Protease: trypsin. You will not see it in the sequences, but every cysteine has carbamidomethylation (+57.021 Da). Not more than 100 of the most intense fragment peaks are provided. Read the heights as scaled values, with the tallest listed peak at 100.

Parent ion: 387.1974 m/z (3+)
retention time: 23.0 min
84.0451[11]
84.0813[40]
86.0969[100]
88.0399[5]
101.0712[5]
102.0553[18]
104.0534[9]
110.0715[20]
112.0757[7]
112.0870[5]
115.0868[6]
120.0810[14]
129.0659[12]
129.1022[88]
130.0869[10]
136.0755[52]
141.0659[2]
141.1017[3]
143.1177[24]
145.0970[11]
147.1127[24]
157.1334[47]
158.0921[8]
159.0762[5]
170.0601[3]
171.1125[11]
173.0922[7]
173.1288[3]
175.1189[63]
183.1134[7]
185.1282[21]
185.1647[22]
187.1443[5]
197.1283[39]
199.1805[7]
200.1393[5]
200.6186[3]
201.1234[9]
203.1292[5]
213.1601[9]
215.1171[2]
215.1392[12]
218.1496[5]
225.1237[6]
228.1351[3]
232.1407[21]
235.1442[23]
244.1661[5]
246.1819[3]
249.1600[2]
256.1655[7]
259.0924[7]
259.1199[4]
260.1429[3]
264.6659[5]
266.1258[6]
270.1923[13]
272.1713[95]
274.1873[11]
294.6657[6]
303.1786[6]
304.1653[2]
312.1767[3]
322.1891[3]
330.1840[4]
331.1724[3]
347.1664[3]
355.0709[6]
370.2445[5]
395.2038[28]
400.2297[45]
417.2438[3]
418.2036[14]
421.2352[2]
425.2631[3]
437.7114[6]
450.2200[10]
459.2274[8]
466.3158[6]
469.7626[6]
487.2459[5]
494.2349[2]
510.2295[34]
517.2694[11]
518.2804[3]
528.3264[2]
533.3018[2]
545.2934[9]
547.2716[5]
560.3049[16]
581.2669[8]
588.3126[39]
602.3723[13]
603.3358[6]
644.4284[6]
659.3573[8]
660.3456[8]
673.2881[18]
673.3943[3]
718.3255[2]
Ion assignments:
84.05 → immonium E-H2O
84.08 → immonium K-NH3
86.10 → immonium L/I
102.06 → a(1)
104.05 → immonium M
112.09 → immonium R-NH3
158.09 → y(1)-NH3
175.12 → y(1)
200.62 → y(4)²⁺
215.12 → y(2)-NH3
215.14 → a(2)
225.12 → b(2)-H2O
232.14 → y(2)
264.67 → y(5)²⁺
303.18 → y(3)
330.18 → y(6)²⁺
400.23 → y(4)
450.22 → y(8)-H2O²⁺
459.23 → y(8)²⁺
528.33 → y(5)
659.36 → y(6)
Sequence: EIEEMKPAGR
Estimated confidence: 99%
Explained intensity: 29%
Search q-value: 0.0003
Neutral mass: 1158.570 Da